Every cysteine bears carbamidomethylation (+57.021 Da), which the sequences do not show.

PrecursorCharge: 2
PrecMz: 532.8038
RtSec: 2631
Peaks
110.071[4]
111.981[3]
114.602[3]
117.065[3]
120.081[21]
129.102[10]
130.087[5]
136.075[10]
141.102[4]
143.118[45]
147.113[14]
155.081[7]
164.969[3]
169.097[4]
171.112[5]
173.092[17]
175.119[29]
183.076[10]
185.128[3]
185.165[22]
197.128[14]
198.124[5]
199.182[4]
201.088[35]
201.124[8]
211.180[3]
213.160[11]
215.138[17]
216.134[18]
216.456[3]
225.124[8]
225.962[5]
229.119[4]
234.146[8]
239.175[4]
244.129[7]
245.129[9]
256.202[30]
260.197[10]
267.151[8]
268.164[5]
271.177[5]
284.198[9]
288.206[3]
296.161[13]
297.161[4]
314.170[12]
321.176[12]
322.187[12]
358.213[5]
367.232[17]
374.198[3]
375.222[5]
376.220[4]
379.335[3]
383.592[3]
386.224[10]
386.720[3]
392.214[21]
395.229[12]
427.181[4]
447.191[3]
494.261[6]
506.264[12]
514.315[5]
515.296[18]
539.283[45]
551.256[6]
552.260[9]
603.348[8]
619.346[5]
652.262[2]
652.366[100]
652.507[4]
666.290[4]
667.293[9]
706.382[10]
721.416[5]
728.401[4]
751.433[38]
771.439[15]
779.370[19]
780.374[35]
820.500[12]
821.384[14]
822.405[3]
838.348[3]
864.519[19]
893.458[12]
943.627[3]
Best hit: EALVLFASSK
Confidence: 99%
PTMs: none | Molecular formula: C49H81N11O15 | Monoisotopic mass: 1063.5914 Da | Error: +1.6 ppm | Intensity explained: 42% | Bonds covered: 8 of 9 | Precursor neutral mass: 1063.593 Da
Peak assignments: 652.37 -> y6, 539.28 -> y5, 751.43 -> y7, 201.09 -> b2, 120.08 -> immonium F, 392.21 -> y4, 864.52 -> y8, 216.13 -> y2-H2O, 173.09 -> a2, 147.11 -> y1, 296.16 -> b3-H2O, 314.17 -> b3, 321.18 -> y3, 395.23 -> b4-H2O, 129.10 -> y1-H2O, 183.08 -> b2-H2O, 284.20 -> int(ALV), 234.15 -> y2, 130.09 -> y1-NH3, 376.22 -> y7(2+), 374.20 -> y4-H2O
Apparently also in the isolation window: ELDSLMDIK, 2+, precursor 532.27. Ions: 260.20 -> y2, 375.22 -> y3, 506.26 -> y4, 619.35 -> y5, 706.38 -> y6

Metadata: This one is from Scophthalmus maximus. Sample details: material: liver lipid droplets; time: 48 hours post-injection; treatment: PBS injection (control). Enzyme: trypsin. Fragment spectra were generated by HCD and measured on Q Exactive HF.